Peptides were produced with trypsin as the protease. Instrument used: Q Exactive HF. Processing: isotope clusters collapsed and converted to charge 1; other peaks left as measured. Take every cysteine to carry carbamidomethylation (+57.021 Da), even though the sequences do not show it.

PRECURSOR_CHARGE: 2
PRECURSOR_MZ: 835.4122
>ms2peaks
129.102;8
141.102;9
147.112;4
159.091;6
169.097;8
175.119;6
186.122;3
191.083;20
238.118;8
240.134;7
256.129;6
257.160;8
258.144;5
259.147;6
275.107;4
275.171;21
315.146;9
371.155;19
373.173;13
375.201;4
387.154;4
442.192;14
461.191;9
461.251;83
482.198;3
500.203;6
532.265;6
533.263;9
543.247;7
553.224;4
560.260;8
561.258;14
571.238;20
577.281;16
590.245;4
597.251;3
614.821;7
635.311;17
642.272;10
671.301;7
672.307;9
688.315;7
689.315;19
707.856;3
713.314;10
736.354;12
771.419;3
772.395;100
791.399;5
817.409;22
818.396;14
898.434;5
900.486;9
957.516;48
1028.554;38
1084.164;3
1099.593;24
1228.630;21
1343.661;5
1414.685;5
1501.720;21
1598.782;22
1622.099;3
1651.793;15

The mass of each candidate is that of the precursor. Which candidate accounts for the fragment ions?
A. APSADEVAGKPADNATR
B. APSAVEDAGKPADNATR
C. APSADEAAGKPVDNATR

(C)
Matched b and y ions by option: 14 for A, 9 for B and 21 for C.

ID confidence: 99%
Assignments: a(2) (141.102), b(2) (169.097), y(1) (175.119), b(3)-H2O (238.118), b(3) (256.129), internal AGK (257.160), internal PSAD (371.155), internal ADEA (387.154), b(5) (442.192), y(4) (461.251), internal PSADE (500.203), a(6) (543.247), b(6)-H2O (553.224), b(6) (571.238), y(12)++ (614.821), b(7) (642.272), b(15)-NH3++ (689.315), y(14)++ (707.856), b(8) (713.314), y(7) (772.395), b(10) (898.434), y(8) (900.486), y(9) (957.516), y(10) (1028.554), y(11) (1099.593), y(12) (1228.630), y(13) (1343.661), y(14) (1414.685), y(15) (1501.720), y(16) (1598.782)